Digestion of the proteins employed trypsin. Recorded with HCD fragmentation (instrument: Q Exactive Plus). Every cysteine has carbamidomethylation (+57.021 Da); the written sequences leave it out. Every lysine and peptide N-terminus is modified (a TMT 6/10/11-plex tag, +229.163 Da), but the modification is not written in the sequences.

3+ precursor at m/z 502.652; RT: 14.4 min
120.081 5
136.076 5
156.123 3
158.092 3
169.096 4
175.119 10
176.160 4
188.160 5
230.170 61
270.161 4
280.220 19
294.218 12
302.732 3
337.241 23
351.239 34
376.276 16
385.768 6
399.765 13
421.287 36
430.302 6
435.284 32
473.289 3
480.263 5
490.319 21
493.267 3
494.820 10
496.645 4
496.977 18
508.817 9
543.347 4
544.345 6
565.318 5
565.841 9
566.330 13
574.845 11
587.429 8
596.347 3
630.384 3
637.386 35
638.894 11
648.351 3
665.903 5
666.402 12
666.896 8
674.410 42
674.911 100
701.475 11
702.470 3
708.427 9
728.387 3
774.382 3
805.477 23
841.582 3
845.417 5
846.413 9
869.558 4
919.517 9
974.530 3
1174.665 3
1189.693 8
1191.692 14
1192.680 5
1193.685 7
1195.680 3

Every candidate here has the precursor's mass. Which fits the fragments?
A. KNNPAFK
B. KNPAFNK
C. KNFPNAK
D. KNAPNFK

Best fit: B
Totals of matched b and y ions: 8 for A, 15 for B, 8 for C and 11 for D.

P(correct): 99%
Fragment ions: immonium F (120.081), cleaved tag (230.170), b1^2+ (294.218), b2^2+ (351.239), y1 (376.276), b3^2+ (399.765), b4^2+ (435.284), y2-NH3 (473.289), y2 (490.319), prec-H2O^3+ (496.645), prec-NH3^3+ (496.977), b5^2+ (508.817), b6^2+ (565.841), b1 (587.429), y3 (637.386), b2 (701.475), y4 (708.427), y5 (805.477), b4 (869.558), y6 (919.517)